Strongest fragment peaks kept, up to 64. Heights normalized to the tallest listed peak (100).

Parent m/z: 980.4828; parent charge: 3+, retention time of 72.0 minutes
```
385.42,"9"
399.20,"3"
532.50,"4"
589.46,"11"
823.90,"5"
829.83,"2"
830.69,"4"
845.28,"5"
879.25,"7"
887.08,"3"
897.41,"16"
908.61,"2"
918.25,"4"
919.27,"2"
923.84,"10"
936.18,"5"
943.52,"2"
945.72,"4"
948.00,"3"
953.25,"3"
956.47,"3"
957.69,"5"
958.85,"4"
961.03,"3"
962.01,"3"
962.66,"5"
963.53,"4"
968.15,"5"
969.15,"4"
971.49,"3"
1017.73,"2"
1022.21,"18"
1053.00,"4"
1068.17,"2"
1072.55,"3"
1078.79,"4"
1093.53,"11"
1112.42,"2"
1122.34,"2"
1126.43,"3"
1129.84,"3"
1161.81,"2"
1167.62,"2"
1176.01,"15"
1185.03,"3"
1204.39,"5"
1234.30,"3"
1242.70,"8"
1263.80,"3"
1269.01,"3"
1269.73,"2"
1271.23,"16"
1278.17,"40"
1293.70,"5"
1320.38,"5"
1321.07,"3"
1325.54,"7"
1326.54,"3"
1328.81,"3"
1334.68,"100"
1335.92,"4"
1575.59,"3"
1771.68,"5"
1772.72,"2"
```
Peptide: AEVVGPGSSLPVSLSDNYGQM(+15.99)M(+15.99)VGFIPR (strong)
PTMs: oxidation on M21 and oxidation on M22
Molecular formula: C128H203N33O42S2
Calculated monoisotopic mass: 2938.4205 Da
Error: +2.1 ppm
Explained intensity: 65%
Backbone bonds with an ion: 12 of 27
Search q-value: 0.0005
Source protein: Filamin-A (CGI_10009093, K1RA95)
Organism: Magallana gigas
Residues whose order the peaks leave open: A1-V4, P6-S9, P11-V12, S13-L14, S15-Y18, G19-M21, M22-V23, P27-R28
Labelled peaks: 1334.68 b26^2, 1278.17 b25^2, 1022.21 y18^2, 1271.23 y24^2, 897.41 b10, 1176.01 b23^2, 1093.53 b12 or y9-NH3, 589.46 y5, 923.84 y16^2, 385.42 y3, 1242.70 y23^2, 823.90 y14^2, 1293.70 b14, 1078.79 y19^2, 532.50 y4, 1053.00 b21^2, 887.08 b18^2, 399.20 b4, 1167.62 y10

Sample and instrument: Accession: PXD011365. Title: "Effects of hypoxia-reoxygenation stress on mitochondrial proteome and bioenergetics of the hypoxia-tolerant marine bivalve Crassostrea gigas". Origin (species): Magallana gigas. Recorded for this sample: material: gill mitochondria. The digestion used trypsin. Precursor fragmentation: CID. The fragment scans are low resolution (about ±0.5 m/z).